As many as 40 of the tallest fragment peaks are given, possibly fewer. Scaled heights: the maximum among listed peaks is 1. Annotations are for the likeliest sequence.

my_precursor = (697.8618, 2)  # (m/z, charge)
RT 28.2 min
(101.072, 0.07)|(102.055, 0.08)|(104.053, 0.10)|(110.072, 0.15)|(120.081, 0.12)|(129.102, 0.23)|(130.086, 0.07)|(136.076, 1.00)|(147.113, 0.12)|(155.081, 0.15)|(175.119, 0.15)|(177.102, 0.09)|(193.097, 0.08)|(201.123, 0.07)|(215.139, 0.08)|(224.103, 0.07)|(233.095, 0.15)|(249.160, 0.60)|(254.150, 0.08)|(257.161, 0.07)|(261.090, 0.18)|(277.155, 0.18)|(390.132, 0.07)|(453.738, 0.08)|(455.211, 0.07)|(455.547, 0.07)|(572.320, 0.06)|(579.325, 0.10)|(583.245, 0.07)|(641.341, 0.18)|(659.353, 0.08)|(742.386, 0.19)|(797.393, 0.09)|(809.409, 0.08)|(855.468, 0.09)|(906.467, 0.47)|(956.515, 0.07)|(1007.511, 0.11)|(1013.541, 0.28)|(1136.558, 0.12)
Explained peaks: 147.11 -> y(1) +K; 572.32 -> y(5); 659.35 -> y(6) +S; 277.16 -> b(2) +YL; 129.10 -> y(1)-H2O; 130.09 -> y(1)-NH3; 201.12 -> y(2)-NH3; 641.34 -> y(6)-H2O; 249.16 -> a(2); 104.05 -> immonium M; 136.08 -> immonium Y
Best match: YLGTIM(cam)SPWAAK
Certainty: very weak
Competing matches: (cam)-YLGTIMSPWAAK, very weak
Neutral mass: 1393.709 Da

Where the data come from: Proteins were proteolysed with trypsin. Spectra were acquired by HCD fragmentation; the instrument was Q Exactive HF.